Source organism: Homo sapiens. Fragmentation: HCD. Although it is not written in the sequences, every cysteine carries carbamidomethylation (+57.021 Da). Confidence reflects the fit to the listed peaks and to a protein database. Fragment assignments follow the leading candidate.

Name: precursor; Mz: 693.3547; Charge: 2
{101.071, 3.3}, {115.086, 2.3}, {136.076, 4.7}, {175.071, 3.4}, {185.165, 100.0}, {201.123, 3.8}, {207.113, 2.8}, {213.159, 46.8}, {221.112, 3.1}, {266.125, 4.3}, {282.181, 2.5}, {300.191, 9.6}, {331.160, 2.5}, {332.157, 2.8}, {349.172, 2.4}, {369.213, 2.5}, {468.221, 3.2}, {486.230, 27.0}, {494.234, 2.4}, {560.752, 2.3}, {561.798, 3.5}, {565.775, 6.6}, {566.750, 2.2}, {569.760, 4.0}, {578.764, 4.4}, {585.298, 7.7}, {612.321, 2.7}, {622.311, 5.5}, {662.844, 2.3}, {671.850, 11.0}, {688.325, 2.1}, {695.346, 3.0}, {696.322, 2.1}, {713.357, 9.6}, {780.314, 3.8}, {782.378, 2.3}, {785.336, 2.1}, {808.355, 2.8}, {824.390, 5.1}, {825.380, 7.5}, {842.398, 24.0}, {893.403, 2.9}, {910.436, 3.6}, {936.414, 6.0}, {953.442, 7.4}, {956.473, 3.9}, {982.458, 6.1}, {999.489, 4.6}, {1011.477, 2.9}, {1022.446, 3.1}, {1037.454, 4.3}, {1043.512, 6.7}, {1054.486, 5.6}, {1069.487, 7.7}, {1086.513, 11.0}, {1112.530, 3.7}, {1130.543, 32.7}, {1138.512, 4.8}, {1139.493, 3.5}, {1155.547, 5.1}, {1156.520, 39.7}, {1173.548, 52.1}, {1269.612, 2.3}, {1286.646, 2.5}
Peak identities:
* 221.112 = y2 +TT
* 349.172 = y3 +Q
* 486.230 = y4 +H
* 585.298 = y5 +V
* 713.357 = y6 +Q
* 842.398 = y7 +E
* 999.489 = y8 +R[Deamidated]
* 1086.513 = y9 +S
* 1173.548 = y10 +S
* 213.159 = b2 +VI
* 300.191 = b3 +S
* 331.160 = y3-H2O
* 468.221 = y4-H2O
* 695.346 = y6-H2O
* 824.390 = y7-H2O
* 825.380 = y7-NH3
* 982.458 = y8-NH3
* 1069.487 = y9-NH3
* 1155.547 = y10-H2O
* 1156.520 = y10-NH3
* 578.764 = y10-NH3++
* 1269.612 = y11-NH3
* 282.181 = b3-H2O
* 369.213 = b4-H2O
* 185.165 = a2
* 175.071 = internal SS
* 201.123 = internal IS
* 266.125 = internal HQ
* 332.157 = internal SSR[Deamidated]
* 494.234 = internal EQVH
* 101.071 = imm. Q
Candidates, best first:
- VISSR[Deamidated]EQVHQTT, probability 99%
Modifications: citrullination on R5
Chemical formula: C57H96N18O22
Calculated monoisotopic mass: 1384.6947 Da
Precursor mass error: +0.1 ppm
Cleavages seen: 9 of 11
Source protein: Keratin, type I cytoskeletal 17 (KRT17, Q04695)
Residues: 420-431
Precursor neutral mass: 1384.695 Da
Order taken from the database: V1-I2